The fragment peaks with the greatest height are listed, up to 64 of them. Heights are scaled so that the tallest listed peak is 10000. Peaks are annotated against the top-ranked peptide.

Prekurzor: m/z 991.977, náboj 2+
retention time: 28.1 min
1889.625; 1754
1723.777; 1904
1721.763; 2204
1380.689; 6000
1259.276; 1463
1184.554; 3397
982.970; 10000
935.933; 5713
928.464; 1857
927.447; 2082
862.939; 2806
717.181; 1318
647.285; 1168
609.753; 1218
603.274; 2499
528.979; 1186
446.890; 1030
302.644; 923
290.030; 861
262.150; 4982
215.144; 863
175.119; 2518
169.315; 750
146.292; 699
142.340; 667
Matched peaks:
| m/z | ion |
|---|---|
| 175.119 | y1 |
| 262.150 | y2 |
| 603.274 | b5 |
| 862.939 | y15^2 |
| 927.447 | y16^2 |
| 982.970 | prec-H2O^2 |
| 1184.554 | y10 |
| 1380.689 | y12 |
First choice: EETSRPVSQLSQYSESR (high, 90%)
Chemical formula: C81H131N25O33; Monoisotopic mass: 1981.9341 Da; Intensity explained: 57%; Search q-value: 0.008; Measured neutral mass: 1981.939 Da

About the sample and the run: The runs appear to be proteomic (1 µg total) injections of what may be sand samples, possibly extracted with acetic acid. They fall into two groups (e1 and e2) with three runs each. Digestion: trypsin. Dissociation method: HCD.